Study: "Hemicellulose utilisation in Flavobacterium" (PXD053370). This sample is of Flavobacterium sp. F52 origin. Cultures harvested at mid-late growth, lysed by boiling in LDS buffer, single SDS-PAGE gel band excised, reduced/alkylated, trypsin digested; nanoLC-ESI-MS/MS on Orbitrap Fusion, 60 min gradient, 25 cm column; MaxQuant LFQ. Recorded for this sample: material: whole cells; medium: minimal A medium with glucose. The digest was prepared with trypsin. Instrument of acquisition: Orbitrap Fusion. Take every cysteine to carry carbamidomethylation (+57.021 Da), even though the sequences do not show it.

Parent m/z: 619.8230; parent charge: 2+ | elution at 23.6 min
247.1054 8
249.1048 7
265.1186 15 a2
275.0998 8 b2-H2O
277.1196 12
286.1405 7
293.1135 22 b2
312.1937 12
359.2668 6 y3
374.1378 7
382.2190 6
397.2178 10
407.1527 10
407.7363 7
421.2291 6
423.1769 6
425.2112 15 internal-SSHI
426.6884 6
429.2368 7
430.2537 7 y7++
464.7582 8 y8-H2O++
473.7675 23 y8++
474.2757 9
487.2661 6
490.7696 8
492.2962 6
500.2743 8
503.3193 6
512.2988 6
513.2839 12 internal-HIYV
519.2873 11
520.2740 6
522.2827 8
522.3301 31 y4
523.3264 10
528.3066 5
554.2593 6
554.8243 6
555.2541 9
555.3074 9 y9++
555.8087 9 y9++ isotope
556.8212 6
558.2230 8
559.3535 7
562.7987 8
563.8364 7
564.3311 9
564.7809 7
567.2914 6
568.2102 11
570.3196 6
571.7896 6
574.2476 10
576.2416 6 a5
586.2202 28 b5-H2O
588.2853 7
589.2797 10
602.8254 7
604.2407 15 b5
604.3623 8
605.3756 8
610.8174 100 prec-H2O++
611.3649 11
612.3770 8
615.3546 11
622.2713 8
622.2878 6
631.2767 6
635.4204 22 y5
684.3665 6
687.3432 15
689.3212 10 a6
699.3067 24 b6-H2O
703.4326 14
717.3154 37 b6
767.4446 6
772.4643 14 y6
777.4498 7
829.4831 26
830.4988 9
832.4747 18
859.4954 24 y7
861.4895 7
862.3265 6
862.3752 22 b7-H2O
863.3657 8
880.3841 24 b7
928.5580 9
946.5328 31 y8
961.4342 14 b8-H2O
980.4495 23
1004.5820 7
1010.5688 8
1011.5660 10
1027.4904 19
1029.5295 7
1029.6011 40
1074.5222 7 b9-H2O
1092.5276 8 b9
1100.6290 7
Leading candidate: EYSSHIYVLK 99%
Formula: C58H87N13O17; Error: -2.3 ppm; Matched intensity: 46%; Cleavages seen: 8 of 9; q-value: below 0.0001; Observed mass: 1237.631 Da; Residues the ladder does not order: V8-L9
Further peaks fit a co-eluting peptide: DSGFEVTDKIK, charge 2, m/z 619.81; its peaks: b4 407.1527 | y4 503.3193 | y5 604.3623 | y6 703.4326 | y7 832.4747